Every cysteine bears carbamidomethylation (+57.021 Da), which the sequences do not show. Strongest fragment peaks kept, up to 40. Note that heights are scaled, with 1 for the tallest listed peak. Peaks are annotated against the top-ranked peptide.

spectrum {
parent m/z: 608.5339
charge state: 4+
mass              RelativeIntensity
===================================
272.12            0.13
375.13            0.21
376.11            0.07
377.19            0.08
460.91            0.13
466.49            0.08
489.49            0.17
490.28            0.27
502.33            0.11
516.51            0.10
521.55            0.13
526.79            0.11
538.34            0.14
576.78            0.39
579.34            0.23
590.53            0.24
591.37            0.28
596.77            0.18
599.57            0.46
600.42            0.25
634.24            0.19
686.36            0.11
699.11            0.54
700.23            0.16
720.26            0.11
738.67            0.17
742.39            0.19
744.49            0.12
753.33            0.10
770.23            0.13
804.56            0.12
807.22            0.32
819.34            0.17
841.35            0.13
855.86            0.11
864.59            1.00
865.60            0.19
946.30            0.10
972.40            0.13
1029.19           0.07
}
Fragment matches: 864.59 = b(15)^2, 699.11 = b(12)^2, 576.78 = b(15)^3, 807.22 = b(14)^2, 490.28 = y(4), 375.13 = y(3), 742.39 = b(13)^2, 634.24 = b(6)-H2O or b(11)^2, 819.34 = y(7), 538.34 = b(5), 753.33 = b(20)^3, 466.49 = b(12)^3, 376.11 = y(3) isotope, 1029.19 = b(18)^2
Leading candidate: VDHVSNYRAPQESEDVDDVTR
ID confidence: 0.99
Formula: C100H155N31O40
Monoisotopic mass: 2430.1048 Da
Share of listed intensity explained: 47%
Order not fixed by the main ion series: V1-S5, N6-E12, V16-D17, V19-T20

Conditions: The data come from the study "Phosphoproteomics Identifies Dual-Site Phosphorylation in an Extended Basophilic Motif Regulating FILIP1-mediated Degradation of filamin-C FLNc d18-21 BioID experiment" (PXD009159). Sample species: Mus musculus. The study asks which proteins lie close to the filamin-C (FLNc) Ig-like domains 18-21, including its unique insert, in contracting mouse myotubes, using quantitative BioID. SILAC-labelled C2 myotubes expressing BirA* alone, BirA*-FLNc d18-21 with biotin, or BirA*-FLNc d18-21 without biotin were mixed 1:1:1 before streptavidin pull-down. Recorded for this sample: strain: C2; material: myotubes; treatment: electrical pulse stimulation 4 h; time: differentiation day 4; extract: streptavidin pull-down of biotinylated proteins; mixed conditions: BirA* control, BirA*-FLNc d18-21 with biotin, BirA*-FLNc d18-21 without biotin. Protein digestion was performed with trypsin. The mass spectrometer used for acquisition was LTQ Orbitrap Elite. MS2 resolution: low (0.5 m/z tolerance).